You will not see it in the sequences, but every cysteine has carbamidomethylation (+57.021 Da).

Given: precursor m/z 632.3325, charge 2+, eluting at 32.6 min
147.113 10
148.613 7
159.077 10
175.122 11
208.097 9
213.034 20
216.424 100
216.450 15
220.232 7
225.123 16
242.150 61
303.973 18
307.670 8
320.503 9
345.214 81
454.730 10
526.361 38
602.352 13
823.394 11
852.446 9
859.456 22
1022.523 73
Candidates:
1. LQYEQTGVPTK [99%]
Molecular formula: C56H90N14O19
Error: -0.2 ppm
Cleavages seen: 5 of 10
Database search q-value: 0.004
Source protein: COX assembly mitochondrial protein (cmc1, A0A2R8Q586)
Location: 87-97
Organism: Danio rerio
Neutral mass: 1262.650 Da
Order not fixed by the main ion series: L1-Q2, E4-Q5, T6-V8, P9-T10
Explained peaks: 147.113 y1 | 159.077 internal TG | 225.123 b2-NH3 | 242.150 b2 | 345.214 y3 | 602.352 y6 | 859.456 y8 | 1022.523 y9

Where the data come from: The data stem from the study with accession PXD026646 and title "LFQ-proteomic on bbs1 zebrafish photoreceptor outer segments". Organism(s): Danio rerio. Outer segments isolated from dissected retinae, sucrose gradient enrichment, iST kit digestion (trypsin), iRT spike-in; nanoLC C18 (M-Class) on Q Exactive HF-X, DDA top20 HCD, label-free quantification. Recorded for this sample: material: photoreceptor outer segments (retina); genotype: wild type sibling; time: adult, 5 months; extract: sucrose gradient enriched outer segments. Enzyme: trypsin. Frag. method: HCD.